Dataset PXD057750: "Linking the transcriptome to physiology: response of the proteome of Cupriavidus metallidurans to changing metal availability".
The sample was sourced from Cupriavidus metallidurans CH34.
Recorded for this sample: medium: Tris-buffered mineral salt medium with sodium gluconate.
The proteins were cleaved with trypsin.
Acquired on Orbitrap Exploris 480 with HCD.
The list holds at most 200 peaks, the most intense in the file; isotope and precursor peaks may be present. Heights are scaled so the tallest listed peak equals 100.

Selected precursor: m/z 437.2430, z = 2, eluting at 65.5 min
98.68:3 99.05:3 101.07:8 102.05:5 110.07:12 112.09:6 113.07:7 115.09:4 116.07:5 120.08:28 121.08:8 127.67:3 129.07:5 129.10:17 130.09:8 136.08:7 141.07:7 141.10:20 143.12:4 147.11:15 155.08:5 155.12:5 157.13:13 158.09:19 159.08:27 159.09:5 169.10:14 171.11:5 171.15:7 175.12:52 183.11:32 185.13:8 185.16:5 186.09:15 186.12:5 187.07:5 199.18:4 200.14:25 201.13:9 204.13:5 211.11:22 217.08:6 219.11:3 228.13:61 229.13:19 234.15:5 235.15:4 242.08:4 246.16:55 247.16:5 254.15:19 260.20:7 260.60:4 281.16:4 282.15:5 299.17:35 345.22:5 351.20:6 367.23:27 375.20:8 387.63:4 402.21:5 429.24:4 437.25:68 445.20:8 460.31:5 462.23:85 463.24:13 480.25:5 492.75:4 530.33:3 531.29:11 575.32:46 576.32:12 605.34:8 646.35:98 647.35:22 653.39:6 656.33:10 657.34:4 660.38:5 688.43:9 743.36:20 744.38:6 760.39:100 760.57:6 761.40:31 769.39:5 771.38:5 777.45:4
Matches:
#1 INAISEAR: confident, 99%
Mods: none; Chemical formula: C36H64N12O13; Precursor error: -0.2 ppm; Explained intensity: 62%; Bond coverage: 7 of 7; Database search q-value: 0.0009; Protein: Transcription elongation factor GreA (greA, Q1LLA5); Protein positions: 45-52; Observed mass: 872.471 Da; Termini: one end was not made by the enzyme; Order not fixed by the main ion series: none
Ions assigned:
175.12 y_1
246.16 y_2
375.20 y_3
462.23 y_4
575.32 y_5
646.35 y_6
760.39 y_7
228.13 b_2
299.17 b_3
158.09 y_1-NH3
229.13 y_2-NH3
445.20 y_4-NH3
743.36 y_7-NH3
211.11 b_2-NH3
281.16 b_3-H2O
282.15 b_3-NH3
200.14 a_2
157.13 internal-AI-CO
183.11 internal-IS-H2O
185.13 internal-AI
186.09 internal-NA
201.13 internal-IS
217.08 internal-SE
102.05 imm(E)
112.09 imm(R-NH3)
463.24 y_4 13C
576.32 y_5 13C
647.35 y_6 13C
761.40 y_7 13C